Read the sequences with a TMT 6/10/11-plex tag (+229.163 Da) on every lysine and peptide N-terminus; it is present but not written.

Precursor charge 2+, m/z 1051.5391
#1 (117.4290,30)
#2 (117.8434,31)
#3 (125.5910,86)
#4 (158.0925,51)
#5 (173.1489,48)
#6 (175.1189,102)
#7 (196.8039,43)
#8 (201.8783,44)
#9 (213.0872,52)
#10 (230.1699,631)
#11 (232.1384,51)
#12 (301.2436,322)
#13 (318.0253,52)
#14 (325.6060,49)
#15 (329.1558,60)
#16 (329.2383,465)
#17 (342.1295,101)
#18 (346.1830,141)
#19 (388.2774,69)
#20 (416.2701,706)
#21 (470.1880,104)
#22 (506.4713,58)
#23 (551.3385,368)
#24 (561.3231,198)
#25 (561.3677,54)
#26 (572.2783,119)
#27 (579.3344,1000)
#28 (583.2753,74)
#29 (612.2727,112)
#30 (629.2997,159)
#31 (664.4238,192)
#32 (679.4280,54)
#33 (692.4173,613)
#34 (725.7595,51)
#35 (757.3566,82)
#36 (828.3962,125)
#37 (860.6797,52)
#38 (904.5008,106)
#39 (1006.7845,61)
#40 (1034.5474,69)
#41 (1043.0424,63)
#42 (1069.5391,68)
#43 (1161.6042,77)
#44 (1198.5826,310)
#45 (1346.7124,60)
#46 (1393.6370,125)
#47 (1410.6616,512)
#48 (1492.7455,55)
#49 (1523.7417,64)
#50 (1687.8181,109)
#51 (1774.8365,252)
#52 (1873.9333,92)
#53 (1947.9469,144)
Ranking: {"VSYIPDEQIAQGPENGR": "99%"}
Formula: C88[13C]4H145N24[15N]O31
Share of listed intensity explained: 82%
Source protein: Insulin-like growth factor 2 mRNA-binding protein 1 (IGF2BP1, A0A8C0Q723)
Residues: 151-167
Measured neutral mass: 2101.064 Da
Peak assignments:
y1-17 158.09
y1 175.12
int(PD) 213.09
cleaved tag 230.17
y2 232.14
a1 301.24
y3-17 329.16
b1 329.24
int(PDE) 342.13
y3 346.18
a2 388.28
b2 416.27
int(PDEQ) 470.19
a3 551.34
b3-18 561.32
y5 572.28
b3 579.33
int(PDEQI) 583.28
y6-17 612.27
y6 629.30
a4 664.42
b4 692.42
y7 757.36
y8 828.40
b6 904.50
y10 1069.54
b8 1161.60
y11 1198.58
y13-17 1393.64
y13 1410.66
y14 1523.74

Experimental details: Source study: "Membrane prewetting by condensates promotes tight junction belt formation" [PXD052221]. Sample species: Canis lupus familiaris. Sample conditions: strain: MDCK-II. Proteolysis: trypsin. MS used: Orbitrap Fusion Lumos.